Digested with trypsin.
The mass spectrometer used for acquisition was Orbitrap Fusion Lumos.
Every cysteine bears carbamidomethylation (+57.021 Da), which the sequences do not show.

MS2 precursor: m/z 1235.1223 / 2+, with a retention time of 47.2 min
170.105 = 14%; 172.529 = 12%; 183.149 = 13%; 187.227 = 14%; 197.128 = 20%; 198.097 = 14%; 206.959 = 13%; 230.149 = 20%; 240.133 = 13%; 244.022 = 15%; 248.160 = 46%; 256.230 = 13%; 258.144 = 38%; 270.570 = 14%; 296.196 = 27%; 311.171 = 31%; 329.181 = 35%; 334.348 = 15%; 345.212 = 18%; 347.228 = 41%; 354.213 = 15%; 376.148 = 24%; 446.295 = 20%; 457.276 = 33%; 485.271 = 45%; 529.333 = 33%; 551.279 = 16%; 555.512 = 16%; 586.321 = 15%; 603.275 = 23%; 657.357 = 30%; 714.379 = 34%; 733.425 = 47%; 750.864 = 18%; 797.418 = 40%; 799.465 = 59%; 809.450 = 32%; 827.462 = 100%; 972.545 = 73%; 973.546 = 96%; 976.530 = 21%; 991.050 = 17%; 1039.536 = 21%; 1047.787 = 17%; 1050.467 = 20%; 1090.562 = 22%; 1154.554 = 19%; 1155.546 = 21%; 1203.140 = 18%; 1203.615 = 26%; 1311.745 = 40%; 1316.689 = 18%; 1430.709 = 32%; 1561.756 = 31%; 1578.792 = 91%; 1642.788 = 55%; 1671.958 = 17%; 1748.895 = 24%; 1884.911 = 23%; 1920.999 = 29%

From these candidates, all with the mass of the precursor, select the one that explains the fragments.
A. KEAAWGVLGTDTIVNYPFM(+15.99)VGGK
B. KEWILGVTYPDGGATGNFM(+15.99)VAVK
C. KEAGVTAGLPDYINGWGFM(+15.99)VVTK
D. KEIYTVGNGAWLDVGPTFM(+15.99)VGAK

KEAGVTAGLPDYINGWGFM(+15.99)VVTK, choice C.

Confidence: 0.99
Annotated peaks: 248.160 = y2; 347.228 = y3; 446.295 = y4; 797.418 = y7; 1154.554 = y10; 1430.709 = y12; 1642.788 = y14; 258.144 = b2; 329.181 = b3; 485.271 = b5; 586.321 = b6; 657.357 = b7; 714.379 = b8; 827.462 = b9; 1039.536 = b11; 529.333 = y5-CH4SO; 733.425 = y7-CH4SO; 1090.562 = y10-CH4SO; 1578.792 = y14-CH4SO; 1748.895 = y16-CH4SO; 240.133 = b2-H2O; 311.171 = b3-H2O; 809.450 = b9-H2O; 230.149 = a2; 457.276 = a5; 799.465 = a9; 376.148 = internal-PDY; 603.275 = internal-PDYIN